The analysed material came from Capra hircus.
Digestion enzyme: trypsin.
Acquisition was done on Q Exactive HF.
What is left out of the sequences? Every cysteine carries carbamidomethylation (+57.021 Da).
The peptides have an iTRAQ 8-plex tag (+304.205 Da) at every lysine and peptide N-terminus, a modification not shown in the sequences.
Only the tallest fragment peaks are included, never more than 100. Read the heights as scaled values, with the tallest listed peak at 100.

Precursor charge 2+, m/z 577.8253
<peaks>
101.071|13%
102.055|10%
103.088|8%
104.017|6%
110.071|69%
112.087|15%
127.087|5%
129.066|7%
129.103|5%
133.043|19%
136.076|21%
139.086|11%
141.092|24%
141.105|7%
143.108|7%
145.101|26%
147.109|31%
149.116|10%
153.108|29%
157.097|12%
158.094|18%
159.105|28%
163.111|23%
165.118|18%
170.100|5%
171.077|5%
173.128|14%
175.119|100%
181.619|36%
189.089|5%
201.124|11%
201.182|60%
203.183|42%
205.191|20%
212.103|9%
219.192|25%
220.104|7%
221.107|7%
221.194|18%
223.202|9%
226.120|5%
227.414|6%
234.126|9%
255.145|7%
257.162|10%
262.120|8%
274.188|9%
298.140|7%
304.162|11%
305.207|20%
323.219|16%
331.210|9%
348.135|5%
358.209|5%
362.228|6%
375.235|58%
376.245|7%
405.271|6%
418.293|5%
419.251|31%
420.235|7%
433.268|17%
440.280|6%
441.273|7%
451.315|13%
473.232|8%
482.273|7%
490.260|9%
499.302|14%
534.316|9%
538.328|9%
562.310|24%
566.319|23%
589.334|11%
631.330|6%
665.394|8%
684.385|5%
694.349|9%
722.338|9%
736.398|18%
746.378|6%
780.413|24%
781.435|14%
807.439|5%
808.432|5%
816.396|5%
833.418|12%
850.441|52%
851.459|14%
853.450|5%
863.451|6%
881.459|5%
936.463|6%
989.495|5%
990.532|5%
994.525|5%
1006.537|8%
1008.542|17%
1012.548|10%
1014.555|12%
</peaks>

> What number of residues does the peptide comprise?
Number of residues: 7.

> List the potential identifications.
1) NFVDTVR: very strong, 99%

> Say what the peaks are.
ion	m/z
R-NH3 immonium	112.087
y1-NH3	158.094
y1	175.119
y2-NH3	257.162
y2	274.188
y3-NH3	358.209
y3	375.235
b1	419.251
y4-NH3	473.232
y4	490.260
a2	538.328
b2	566.319
y5	589.334
b3	665.394
y6	736.398
b4	780.413
b5-H2O	863.451
b5	881.459

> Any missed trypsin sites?
No site was missed.